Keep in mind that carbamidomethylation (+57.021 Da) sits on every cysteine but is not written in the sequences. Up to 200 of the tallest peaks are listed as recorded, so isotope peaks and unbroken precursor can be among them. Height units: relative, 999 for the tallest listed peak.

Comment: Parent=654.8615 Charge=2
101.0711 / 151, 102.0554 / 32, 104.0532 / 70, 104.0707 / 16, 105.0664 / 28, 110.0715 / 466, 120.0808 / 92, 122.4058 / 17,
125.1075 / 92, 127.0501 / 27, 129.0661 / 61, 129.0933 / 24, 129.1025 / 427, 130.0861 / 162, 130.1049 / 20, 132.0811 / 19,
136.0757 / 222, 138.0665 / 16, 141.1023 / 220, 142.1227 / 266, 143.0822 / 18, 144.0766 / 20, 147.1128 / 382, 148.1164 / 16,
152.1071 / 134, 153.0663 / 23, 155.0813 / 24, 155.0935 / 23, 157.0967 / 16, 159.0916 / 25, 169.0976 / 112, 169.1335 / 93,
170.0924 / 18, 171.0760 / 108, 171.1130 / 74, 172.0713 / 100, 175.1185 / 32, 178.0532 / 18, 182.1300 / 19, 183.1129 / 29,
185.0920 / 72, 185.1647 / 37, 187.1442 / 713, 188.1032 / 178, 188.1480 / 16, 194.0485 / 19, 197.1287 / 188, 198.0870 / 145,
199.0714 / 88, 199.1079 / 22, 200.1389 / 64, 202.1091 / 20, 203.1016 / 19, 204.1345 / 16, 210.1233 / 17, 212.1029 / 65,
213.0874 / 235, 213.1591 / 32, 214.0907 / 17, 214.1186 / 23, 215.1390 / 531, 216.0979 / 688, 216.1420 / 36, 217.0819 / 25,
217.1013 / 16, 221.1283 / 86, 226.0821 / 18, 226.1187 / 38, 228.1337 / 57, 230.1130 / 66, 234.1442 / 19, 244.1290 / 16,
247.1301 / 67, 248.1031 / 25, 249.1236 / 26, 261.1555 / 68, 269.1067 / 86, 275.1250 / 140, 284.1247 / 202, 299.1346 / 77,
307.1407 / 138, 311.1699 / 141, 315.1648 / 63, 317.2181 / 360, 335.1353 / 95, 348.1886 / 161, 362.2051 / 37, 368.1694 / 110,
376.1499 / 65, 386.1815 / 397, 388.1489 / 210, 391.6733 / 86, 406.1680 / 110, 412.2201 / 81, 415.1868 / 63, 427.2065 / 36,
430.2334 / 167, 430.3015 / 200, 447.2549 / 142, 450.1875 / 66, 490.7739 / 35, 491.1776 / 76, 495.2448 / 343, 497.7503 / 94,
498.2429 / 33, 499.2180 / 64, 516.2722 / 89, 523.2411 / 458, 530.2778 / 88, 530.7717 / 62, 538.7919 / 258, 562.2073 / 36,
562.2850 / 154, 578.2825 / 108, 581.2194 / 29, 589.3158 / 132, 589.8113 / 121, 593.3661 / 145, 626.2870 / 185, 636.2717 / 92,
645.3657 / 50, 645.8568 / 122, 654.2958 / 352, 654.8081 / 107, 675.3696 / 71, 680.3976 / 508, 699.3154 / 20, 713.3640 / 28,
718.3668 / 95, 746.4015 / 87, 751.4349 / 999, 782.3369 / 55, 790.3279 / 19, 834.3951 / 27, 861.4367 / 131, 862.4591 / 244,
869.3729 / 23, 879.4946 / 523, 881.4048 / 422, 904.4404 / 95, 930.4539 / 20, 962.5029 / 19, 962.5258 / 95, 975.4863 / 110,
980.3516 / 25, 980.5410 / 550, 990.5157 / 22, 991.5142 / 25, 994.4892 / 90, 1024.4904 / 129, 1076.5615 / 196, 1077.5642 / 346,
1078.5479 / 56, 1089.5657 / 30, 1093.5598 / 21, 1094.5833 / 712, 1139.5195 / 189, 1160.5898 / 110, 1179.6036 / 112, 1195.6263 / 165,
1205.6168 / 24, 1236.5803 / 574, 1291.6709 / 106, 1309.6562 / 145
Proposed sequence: LTNTQASYLGIK, probability 99%
Modified residues: none
Elemental formula: C58H97N15O19
Calculated monoisotopic mass: 1307.7085 Da
Error: -0.1 ppm
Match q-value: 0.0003
Protein: Adenosylhomocysteinase (NEMVEDRAFT_v1g234207, A7RME1)
Observed mass: 1307.708 Da
Order not fixed by the main ion series: G10-I11
Fragment matches: 101.0711 -> immonium Q; 129.1025 -> y1-H2O; 130.0861 -> y1-NH3; 130.1049 -> y1-H2O iso1; 136.0757 -> immonium Y; 147.1128 -> y1; 148.1164 -> y1 iso1; 171.1130 -> int(LG); 187.1442 -> a2; 188.1032 -> int(TN-CO); 188.1480 -> a2 iso1; 197.1287 -> b2-H2O; 198.0870 -> int(TN-H2O); 212.1029 -> int(TQ-H2O); 215.1390 -> b2; 216.0979 -> int(TN); 216.1420 -> b2 iso1; 217.1013 -> int(TN) iso1; 230.1130 -> int(TQ); 311.1699 -> b3-H2O; 317.2181 -> y3; 412.2201 -> b4-H2O; 430.2334 -> b4; 430.3015 -> y4; 490.7739 -> y9++; 538.7919 -> y10-H2O++; 589.3158 -> y11-H2O++; 593.3661 -> y5; 645.8568 -> p-H2O++; 680.3976 -> y6; 751.4349 -> y7; 862.4591 -> y8-NH3; 879.4946 -> y8; 962.5258 -> y9-H2O; 975.4863 -> b9-NH3; 980.5410 -> y9; 1077.5642 -> y10-NH3; 1094.5833 -> y10; 1195.6263 -> y11

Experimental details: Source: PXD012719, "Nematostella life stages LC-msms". Organism of origin: Nematostella vectensis. For digestion, trypsin was used. Measured on Q Exactive. The peak lists were processed by MaxQuant, which moves fragments of known charge to their 1+ m/z.